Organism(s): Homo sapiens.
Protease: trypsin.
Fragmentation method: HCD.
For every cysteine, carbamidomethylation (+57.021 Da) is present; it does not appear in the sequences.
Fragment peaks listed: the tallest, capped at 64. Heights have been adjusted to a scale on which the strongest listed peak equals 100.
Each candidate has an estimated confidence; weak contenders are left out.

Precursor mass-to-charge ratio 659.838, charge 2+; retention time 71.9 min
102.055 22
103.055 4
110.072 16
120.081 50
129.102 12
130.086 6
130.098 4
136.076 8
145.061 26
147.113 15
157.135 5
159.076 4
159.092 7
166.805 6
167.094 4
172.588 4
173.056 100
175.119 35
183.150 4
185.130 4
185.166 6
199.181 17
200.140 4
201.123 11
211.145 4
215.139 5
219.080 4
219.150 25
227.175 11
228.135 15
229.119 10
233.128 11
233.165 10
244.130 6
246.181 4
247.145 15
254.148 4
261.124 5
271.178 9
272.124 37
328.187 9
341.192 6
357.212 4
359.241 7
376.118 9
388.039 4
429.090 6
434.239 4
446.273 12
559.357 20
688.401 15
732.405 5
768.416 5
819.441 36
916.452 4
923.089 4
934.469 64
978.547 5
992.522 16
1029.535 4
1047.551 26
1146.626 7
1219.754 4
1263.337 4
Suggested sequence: (carb)-EVIDMELSALR
P(correct): 99%
Chemical formula: C55H95N15O20S
Monoisotopic mass: 1317.6599 Da
Bonds covered: 9 of 10
Protein: E3 ubiquitin-protein ligase RNF213 (RNF213, Q63HN8)
Position in protein: 2137-2147
Measured neutral mass: 1317.661 Da
Residues the ladder does not order: A9-L10
Fragment matches: 175.119: y1; 359.241: y3; 446.273: y4; 559.357: y5; 688.401: y6; 819.441: y7; 934.469: y8; 1047.551: y9; 1146.626: y10; 173.056: b1; 272.124: b2; 271.178: y2-NH3; 916.452: y8-H2O; 1029.535: y9-H2O; 145.061: a1; 244.130: a2; 357.212: a3; 157.135: int. AL-CO; 159.076: int. SA; 185.130: int. AL; 201.123: int. LS; 229.119: int. ID; 328.187: int. VID; 376.118: int. DME; 102.055: imm(E)